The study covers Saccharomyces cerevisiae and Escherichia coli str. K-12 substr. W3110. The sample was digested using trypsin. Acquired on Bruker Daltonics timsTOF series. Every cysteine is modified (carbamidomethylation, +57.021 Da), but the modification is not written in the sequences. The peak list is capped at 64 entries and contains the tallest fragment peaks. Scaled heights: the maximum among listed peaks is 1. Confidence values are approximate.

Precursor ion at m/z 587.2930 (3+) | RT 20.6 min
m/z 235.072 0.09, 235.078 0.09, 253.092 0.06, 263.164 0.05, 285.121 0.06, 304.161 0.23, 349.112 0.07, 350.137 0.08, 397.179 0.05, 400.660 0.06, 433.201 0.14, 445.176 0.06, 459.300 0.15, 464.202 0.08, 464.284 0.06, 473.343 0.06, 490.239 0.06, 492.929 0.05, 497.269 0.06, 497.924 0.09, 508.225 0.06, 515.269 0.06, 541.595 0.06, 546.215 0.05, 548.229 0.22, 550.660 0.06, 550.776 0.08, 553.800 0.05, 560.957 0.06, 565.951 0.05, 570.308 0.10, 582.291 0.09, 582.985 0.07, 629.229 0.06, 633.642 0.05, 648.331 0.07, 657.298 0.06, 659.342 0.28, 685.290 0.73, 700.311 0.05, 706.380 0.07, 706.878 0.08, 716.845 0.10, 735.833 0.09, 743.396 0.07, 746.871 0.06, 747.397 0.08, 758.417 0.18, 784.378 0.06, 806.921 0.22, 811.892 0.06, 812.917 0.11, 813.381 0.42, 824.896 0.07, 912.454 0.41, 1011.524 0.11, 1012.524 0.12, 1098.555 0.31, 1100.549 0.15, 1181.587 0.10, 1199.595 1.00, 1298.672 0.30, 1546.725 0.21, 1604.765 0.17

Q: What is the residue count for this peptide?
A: Peptide length = 15 residues.

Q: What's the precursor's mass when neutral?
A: It comes to 1758.857 Da, via (m/z − 1.00728) × 3.

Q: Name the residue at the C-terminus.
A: Arginine [R].

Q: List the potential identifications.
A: {"M[Oxidation]SNLVTSVVKHDEER": 0.99}

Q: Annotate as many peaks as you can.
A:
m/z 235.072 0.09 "b2+", 235.078 0.09 "unassigned", 253.092 0.06 "int. HD", 263.164 0.05 "unassigned", 285.121 0.06 "b3-CH4SO+", 304.161 0.23 "y2+", 349.112 0.07 "b3+", 350.137 0.08 "unassigned", 397.179 0.05 "unassigned", 400.660 0.06 "unassigned", 433.201 0.14 "y3+", 445.176 0.06 "b4-NH3+", 459.300 0.15 "unassigned", 464.202 0.08 "unassigned", 464.284 0.06 "unassigned", 473.343 0.06 "unassigned", 490.239 0.06 "unassigned", 492.929 0.05 "unassigned", 497.269 0.06 "b5-CH4SO+", 497.924 0.09 "unassigned", 508.225 0.06 "unassigned", 515.269 0.06 "unassigned", 541.595 0.06 "unassigned", 546.215 0.05 "unassigned", 548.229 0.22 "y4+", 550.660 0.06 "unassigned", 550.776 0.08 "unassigned", 553.800 0.05 "unassigned", 560.957 0.06 "unassigned", 565.951 0.05 "unassigned", 570.308 0.10 "unassigned", 582.291 0.09 "unassigned", 582.985 0.07 "unassigned", 629.229 0.06 "unassigned", 633.642 0.05 "unassigned", 648.331 0.07 "unassigned", 657.298 0.06 "unassigned", 659.342 0.28 "unassigned", 685.290 0.73 "y5+", 700.311 0.05 "unassigned", 706.380 0.07 "y12++", 706.878 0.08 "y12++ iso1", 716.845 0.10 "unassigned", 735.833 0.09 "unassigned", 743.396 0.07 "unassigned", 746.871 0.06 "unassigned", 747.397 0.08 "unassigned", 758.417 0.18 "unassigned", 784.378 0.06 "b14-H2O++", 806.921 0.22 "y14++", 811.892 0.06 "unassigned", 812.917 0.11 "unassigned", 813.381 0.42 "y6+", 824.896 0.07 "unassigned", 912.454 0.41 "y7+", 1011.524 0.11 "y8+", 1012.524 0.12 "y8+ iso1", 1098.555 0.31 "y9+", 1100.549 0.15 "unassigned", 1181.587 0.10 "y10-H2O+", 1199.595 1.00 "y10+", 1298.672 0.30 "y11+", 1546.725 0.21 "unassigned", 1604.765 0.17 "unassigned"

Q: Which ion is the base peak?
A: The annotation at m/z 1199.595 is y10+, which stands for the last 10 residues (TSVVKHDEER), charge 1+.

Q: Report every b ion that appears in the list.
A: b2 and b3.